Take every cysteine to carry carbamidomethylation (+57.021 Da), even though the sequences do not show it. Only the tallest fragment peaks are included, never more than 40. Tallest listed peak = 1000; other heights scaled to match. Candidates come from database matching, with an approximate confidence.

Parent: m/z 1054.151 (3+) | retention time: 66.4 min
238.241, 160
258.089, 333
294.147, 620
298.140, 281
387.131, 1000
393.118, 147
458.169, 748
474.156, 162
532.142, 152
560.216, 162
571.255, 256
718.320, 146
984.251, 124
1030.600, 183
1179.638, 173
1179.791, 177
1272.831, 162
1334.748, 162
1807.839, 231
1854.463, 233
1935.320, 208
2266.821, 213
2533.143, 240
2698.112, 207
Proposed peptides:
#1 CPEALFQPSFLGM(ox)ESAGVHETTFNSIM(ox)K (confidence 0.60)
Assigned peaks: 294.147 is y2; 258.089 is b2; 387.131 is b3; 458.169 is b4; 571.255 is b5; 718.320 is b6; 298.140 is internal-PEA

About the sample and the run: In terms of species, the sample is from Schistosoma mansoni. Conditions of this sample: material: esophageal fragment of adult worm; time: adult, 45 days after mouse infection. Proteins were digested with trypsin. Acquisition instrument: Q Exactive HF.